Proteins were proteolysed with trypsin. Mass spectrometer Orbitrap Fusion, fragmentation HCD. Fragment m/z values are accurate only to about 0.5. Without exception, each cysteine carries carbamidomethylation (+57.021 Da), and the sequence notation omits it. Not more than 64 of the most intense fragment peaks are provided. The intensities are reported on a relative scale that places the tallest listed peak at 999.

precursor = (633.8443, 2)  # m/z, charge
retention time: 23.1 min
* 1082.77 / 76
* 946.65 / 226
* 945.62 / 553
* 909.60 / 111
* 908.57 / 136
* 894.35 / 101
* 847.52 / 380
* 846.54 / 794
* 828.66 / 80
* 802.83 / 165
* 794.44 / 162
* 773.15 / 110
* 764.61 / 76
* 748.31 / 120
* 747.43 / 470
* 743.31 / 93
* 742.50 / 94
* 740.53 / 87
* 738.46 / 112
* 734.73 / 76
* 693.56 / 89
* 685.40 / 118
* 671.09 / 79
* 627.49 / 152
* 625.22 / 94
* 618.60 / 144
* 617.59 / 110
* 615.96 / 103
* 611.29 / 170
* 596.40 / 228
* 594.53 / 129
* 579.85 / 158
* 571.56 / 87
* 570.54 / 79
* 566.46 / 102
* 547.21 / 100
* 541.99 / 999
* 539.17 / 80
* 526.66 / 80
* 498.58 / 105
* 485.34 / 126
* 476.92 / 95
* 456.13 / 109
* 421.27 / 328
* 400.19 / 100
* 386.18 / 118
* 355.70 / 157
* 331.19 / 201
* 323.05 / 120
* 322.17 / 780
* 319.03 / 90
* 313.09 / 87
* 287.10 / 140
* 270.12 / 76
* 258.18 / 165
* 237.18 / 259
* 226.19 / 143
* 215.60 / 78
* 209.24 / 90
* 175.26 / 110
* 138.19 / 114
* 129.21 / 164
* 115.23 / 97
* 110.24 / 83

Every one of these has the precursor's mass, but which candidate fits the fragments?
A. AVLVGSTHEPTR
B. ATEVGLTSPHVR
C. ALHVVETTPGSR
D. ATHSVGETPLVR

Pick C, ALHVVETTPGSR.

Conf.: firm
Marked peaks: 175.26 is y1; 319.03 is y3; 618.60 is y6; 747.43 is y7; 846.54 is y8; 945.62 is y9; 1082.77 is y10; 541.99 is y10²⁺; 322.17 is b3; 421.27 is b4; 625.22 is p-H2O²⁺; 110.24 is immonium H; 748.31 is y7+i; 847.52 is y8+i; 946.65 is y9+i